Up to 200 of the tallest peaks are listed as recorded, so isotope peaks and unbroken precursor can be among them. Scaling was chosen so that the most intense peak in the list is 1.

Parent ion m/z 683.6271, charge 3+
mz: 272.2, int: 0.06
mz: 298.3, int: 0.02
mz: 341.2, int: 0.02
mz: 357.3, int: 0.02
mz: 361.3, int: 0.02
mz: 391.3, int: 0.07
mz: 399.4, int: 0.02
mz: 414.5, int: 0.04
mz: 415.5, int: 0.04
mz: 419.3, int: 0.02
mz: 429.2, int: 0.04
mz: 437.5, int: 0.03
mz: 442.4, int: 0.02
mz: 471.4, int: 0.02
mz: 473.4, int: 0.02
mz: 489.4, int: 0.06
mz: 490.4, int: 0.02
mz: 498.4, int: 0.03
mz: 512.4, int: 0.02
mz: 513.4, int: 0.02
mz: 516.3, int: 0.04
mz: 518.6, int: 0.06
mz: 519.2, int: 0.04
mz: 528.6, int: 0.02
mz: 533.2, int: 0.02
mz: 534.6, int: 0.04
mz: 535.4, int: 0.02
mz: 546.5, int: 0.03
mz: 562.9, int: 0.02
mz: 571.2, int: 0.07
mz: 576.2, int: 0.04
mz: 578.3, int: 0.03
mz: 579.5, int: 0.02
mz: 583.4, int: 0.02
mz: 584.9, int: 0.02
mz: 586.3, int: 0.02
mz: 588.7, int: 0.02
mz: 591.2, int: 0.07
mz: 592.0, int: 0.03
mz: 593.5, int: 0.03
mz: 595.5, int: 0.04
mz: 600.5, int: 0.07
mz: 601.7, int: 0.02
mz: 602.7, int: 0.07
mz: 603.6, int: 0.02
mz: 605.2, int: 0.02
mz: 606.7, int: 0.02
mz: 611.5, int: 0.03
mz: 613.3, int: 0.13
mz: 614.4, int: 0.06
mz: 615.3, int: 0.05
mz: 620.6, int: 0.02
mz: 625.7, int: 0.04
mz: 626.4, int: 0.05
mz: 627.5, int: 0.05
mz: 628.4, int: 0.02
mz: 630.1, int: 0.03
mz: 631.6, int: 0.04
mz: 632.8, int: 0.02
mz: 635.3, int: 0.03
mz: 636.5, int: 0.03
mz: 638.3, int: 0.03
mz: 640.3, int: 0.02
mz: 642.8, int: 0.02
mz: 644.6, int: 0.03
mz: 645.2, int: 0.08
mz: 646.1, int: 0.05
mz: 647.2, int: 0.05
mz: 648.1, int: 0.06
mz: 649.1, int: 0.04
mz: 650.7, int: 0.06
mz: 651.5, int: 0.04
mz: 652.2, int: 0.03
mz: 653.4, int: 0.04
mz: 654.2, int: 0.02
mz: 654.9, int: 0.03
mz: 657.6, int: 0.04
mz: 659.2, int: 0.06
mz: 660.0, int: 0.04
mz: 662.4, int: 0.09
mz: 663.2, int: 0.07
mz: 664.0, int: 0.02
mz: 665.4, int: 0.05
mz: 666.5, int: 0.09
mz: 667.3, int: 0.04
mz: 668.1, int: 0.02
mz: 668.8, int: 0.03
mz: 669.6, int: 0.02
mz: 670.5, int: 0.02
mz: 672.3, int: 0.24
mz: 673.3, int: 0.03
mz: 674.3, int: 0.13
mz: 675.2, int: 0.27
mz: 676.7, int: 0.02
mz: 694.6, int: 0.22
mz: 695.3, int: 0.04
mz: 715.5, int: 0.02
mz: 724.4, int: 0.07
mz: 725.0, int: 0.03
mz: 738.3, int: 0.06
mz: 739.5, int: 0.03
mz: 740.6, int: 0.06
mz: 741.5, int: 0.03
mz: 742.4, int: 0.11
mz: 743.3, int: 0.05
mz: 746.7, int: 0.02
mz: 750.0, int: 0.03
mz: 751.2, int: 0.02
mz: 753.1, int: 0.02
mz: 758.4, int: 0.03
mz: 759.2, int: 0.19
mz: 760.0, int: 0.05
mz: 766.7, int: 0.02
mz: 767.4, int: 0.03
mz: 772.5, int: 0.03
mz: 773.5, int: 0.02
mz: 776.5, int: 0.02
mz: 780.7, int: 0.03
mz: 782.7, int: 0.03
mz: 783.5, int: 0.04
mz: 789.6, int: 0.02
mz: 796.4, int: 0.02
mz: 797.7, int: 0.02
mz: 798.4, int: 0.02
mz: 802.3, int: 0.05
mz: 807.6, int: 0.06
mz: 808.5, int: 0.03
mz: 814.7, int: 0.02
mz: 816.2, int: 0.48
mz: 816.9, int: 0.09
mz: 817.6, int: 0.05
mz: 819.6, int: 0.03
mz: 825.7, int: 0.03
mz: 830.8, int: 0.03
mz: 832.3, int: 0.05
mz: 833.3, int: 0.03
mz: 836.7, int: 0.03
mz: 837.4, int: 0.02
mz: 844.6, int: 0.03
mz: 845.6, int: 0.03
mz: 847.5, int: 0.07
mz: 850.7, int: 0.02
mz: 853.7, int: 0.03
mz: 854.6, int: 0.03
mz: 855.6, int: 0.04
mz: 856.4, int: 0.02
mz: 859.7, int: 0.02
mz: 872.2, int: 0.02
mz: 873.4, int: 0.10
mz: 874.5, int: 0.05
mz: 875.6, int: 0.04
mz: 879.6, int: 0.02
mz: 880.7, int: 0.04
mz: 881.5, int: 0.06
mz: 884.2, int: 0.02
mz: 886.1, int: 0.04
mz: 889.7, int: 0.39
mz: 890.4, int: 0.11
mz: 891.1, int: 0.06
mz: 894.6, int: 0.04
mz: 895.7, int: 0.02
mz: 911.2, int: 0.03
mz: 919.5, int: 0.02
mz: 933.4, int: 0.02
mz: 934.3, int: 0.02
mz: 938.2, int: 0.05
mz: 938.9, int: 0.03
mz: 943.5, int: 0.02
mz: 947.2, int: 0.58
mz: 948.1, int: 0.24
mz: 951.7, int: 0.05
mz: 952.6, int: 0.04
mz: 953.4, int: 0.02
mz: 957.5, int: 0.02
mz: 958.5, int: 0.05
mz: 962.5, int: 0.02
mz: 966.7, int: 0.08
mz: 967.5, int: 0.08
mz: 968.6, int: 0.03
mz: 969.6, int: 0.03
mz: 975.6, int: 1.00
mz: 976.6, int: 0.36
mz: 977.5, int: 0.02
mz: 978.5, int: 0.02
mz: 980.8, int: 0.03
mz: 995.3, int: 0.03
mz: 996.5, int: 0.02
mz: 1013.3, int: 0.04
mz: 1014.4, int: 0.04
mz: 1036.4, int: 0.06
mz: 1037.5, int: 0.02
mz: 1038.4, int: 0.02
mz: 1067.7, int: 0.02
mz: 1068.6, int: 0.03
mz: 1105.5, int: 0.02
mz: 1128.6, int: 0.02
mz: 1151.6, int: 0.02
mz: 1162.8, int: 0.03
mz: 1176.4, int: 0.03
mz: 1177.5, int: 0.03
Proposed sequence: VGDFNESTYYMEGNTGHK [99%]
Formula: C88H125N23O32S
Calculated monoisotopic mass: 2047.8582 Da
Matched intensity: 33%
Source protein: Beta-ureidopropionase (CGI_10008470, K1PD48)
Position in protein: 201-218
Species: Magallana gigas
Neutral mass: 2047.859 Da
Order not fixed by the main ion series: S7-Y10, G13-T15, G16-K18
Peak identities:
- b3+, 272.2
- y3+, 341.2
- b5+, 533.2
- y6+, 613.3
- y6+ 13C, 614.4
- b6+, 662.4
- y12++, 694.6
- y7+, 742.4
- y7+ 13C, 743.3
- y13++, 759.2
- y14++, 816.2
- y8+, 873.4
- y8+ 13C, 874.5
- y15++, 889.7
- y16++, 947.2
- y17++, 975.6

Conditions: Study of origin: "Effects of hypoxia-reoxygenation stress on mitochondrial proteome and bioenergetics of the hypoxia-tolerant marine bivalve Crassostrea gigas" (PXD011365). This one is from Magallana gigas. Experimental condition: material: gill mitochondria; extract: phosphoprotein-enriched mitochondrial proteins. Protease for the digest: trypsin. Fragment tolerance: 0.5 m/z.